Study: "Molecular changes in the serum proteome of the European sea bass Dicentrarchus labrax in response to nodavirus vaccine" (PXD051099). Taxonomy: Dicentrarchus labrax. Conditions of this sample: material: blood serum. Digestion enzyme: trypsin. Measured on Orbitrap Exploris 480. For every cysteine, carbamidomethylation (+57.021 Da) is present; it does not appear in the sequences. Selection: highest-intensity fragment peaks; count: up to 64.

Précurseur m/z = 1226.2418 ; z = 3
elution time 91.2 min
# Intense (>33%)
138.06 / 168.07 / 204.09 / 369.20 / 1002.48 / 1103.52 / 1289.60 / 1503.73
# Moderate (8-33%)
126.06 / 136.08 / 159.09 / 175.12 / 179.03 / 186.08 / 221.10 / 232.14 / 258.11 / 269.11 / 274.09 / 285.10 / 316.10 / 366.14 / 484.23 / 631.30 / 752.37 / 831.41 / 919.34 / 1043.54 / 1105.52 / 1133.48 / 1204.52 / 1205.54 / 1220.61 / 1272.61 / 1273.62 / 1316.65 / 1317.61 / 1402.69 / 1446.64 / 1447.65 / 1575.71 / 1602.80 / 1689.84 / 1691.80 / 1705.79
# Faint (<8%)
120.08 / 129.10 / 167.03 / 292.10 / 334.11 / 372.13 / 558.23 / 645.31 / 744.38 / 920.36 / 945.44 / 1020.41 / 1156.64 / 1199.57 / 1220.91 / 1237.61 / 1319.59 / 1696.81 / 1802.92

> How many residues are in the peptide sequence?
34 residues in total.

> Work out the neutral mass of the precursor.
3675.704 Da, where the mass equals 3 times (m/z − 1.00728).

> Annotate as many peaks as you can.
mz,ion
175.12,y1+
232.14,y2+
369.20,y3+
484.23,y4+
631.30,y5+
744.38,y6+
831.41,y7+
945.44,y8+
1002.48,y9+
1103.52,y10+
1289.60,y11+
645.31,y11++
1402.69,y12+
1503.73,y13+
752.37,y13++
1602.80,y14+
1689.84,y15+
1802.92,y16+
1696.81,y32++
285.10,b2+
372.13,b3+
366.14,b7++
919.34,b9+
1133.48,b11+
1204.52,b12+
1317.61,b13+
1446.64,b14+
221.10,b2-CH4SO+
558.23,b11-H2O++
258.11,int EQ
120.08,F immonium
159.09,W immonium
1447.65,b14+ iso1

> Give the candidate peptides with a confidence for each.
#1 M(+15.99)HSSASNGMTLALEQGDQLSVTLWTGNSIFDHGR	strong, 85%
#2 MH(+15.99)SSASNGMTLALEQGDQLSVTLWTGNSIFDHGR	very weak, 10%

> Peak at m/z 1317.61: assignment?
m/z 1317.61 is due to b13+, that is, the first 13 residues (MHSSASNGMTLAL), charge 1+.

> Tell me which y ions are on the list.
y1, y2, y3, y4, y5, y6, y7, y8, y9, y10, y11, y12, y13, y14, y15, y16 and y32.

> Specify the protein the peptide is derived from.
C1q domain-containing protein (LOC127368403, A0A8C4E9R9), residues 137 to 170.